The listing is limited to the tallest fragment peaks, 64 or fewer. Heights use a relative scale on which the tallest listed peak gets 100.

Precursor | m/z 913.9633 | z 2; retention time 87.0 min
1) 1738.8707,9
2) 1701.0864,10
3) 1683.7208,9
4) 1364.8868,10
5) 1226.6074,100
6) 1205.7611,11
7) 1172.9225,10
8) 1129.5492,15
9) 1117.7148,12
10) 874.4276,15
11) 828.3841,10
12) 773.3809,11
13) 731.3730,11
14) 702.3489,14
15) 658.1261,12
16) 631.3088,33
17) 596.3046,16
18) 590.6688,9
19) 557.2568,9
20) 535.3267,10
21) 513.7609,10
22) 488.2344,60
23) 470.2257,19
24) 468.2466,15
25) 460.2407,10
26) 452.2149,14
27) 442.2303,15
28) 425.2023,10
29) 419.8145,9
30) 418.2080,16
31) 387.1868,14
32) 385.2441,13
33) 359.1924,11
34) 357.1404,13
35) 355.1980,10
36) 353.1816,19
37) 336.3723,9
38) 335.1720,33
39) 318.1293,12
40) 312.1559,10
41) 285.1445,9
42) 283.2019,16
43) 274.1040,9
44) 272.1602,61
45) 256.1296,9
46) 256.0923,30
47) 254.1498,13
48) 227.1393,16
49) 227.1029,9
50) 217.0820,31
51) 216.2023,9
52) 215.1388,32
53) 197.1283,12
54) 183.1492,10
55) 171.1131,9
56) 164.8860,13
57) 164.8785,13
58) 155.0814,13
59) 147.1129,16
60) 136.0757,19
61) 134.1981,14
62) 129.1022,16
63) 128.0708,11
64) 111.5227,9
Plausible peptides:
#1 LTDTGLPGPTTAAYSYAK - 98%
PTMs: none; Formula: C82H127N19O28; Error: +1.2 ppm; Share of listed intensity explained: 55%; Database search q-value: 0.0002; From protein: CTTNBP2 N-terminal-like protein (Cttnbp2nl, Q99LJ0); Location: 330-347; Organism: Mus musculus
Fragment annotation: y12 1226.61 | TGL internal 272.16 | b5 488.23 | y5 631.31 | b2 215.14 | DTG-H2O internal 256.09 | imm(Y) 136.08 | b5-H2O 470.23 | PGPT internal 353.18 | y1 147.11 | y1-H2O 129.10 | y4 468.25 | PTTAA internal 442.23 | y8 874.43 | y11 1129.55 | DTGL internal 387.19 | y6 702.35 | TGL-H2O internal 254.15 | TDT internal 318.13 | b2-H2O 197.13 | y7 773.38 | b3-H2O 312.16 | a5 460.24 | DTG internal 274.10 | GPT internal 256.13

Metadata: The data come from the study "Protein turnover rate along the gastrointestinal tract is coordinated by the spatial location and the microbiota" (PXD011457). Sample organism: Mus musculus. Sample conditions: fraction: SAX fraction pH 11. Enzymatic digestion was performed using trypsin. Frag. method: HCD.